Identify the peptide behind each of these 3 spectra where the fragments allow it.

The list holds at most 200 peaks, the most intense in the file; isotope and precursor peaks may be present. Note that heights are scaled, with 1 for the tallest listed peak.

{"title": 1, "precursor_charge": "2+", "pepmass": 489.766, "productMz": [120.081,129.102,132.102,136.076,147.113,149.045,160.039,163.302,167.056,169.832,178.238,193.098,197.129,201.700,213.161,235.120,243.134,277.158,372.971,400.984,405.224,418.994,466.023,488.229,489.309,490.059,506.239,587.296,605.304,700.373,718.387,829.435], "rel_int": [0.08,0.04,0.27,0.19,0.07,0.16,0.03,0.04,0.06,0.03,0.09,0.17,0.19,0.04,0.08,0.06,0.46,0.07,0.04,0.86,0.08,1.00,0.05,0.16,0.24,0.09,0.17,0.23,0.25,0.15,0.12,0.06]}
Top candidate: unassigned

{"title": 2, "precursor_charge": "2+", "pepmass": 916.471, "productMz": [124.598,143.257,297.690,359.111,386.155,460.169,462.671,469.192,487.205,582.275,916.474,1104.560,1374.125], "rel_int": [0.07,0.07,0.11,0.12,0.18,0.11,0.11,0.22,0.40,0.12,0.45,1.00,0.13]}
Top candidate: not identified

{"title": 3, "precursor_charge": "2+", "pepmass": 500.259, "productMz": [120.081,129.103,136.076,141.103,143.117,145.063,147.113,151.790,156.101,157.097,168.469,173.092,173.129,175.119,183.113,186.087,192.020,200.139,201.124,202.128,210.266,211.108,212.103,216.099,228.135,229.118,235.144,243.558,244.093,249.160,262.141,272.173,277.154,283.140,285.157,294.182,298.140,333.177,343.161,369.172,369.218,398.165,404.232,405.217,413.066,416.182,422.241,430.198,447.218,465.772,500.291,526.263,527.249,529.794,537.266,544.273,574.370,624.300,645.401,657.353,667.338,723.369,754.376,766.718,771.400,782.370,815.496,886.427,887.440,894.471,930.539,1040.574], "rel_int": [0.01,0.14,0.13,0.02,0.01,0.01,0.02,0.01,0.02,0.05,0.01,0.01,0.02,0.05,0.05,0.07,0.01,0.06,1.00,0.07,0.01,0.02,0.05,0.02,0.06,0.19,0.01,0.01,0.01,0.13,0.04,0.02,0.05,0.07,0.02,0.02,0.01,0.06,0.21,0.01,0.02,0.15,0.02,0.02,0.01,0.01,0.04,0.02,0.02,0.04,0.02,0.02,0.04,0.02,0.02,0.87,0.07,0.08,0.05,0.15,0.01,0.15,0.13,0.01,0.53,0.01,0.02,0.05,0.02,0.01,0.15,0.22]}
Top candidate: DINLPNADK
Confidence in the match: 0.99
Assigned peaks:
ion	m/z
a2	201.124
y5	544.273
y7	771.400
b3	343.161
b2	229.118
y6	657.353
PNAD internal	398.165
y1-H2O	129.103
y7-NH3	754.376
a2 iso1	202.128
NA internal	186.087
PNA internal	283.140
y3	333.177
IN internal	228.135
IN-CO internal	200.139
PN internal	212.103
y5-NH3	527.249
y2	262.141
y5-H2O	526.263
y1	147.113
y4	447.218
b2-H2O	211.108
b6	667.338

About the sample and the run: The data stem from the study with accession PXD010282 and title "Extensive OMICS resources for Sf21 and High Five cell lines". Organisms in this study: Spodoptera frugiperda and Trichoplusia ni. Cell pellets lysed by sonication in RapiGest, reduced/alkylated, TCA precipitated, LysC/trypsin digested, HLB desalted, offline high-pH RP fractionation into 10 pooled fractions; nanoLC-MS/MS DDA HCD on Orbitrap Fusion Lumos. Proteolysis: trypsin. Fragment m/z values are singly charged equivalents where a charge could be assigned, and as recorded otherwise.